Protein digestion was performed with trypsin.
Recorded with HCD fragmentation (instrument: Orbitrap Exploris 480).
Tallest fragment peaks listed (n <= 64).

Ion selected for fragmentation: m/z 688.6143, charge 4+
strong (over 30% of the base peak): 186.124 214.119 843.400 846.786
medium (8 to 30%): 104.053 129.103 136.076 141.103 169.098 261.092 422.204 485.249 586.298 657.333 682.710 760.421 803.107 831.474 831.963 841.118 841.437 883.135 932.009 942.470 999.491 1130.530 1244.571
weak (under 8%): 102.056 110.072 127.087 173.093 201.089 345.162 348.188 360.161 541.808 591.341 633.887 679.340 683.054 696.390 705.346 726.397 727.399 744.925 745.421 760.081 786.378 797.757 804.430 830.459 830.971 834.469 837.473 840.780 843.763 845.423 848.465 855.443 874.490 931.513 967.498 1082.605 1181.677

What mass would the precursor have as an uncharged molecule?
2750.428 Da, calculated as (m/z − 1.00728) × 4.

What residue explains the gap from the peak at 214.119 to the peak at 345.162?
Delta = 131.043; match: methionine (M) (residue mass 131.040).

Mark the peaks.
a_2 (186.124), y_23³⁺ (846.786), y_8 (843.400), b_2 (214.119), y_10 (999.491), y_1-H2O (129.103), y_22³⁺ (803.107), y_12 (1244.571), y_21³⁺+i (760.421), y_11 (1130.530), int ME (261.092), y_6 (657.333), y_5 (586.298), imm. M (104.053), y_8²⁺ (422.204), y_9 (942.470), y_4 (485.249), y_21³⁺ (760.081), y_7 (786.378), y_3 (348.188), imm. H (110.072), y_13²⁺ (679.340), int AT (173.093), int VME (360.161), imm. E (102.056), int EA (201.089), b_3 (345.162)

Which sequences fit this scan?
NVMEVPRLEKVVINMGVGEATHNSK
Probability: 99%

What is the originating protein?
Large ribosomal subunit protein uL5 (rplE, A0A1M6G908, Desulfofundulus thermosubterraneus), residues 24 to 48.

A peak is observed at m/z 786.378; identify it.
The peak at m/z 786.378 comes from y_7, that is, the last 7 residues (EATHNSK), charge 1+.

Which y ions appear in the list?
y3, y4, y5, y6, y7, y8, y9, y10, y11, y12, y13, y21, y22 and y23.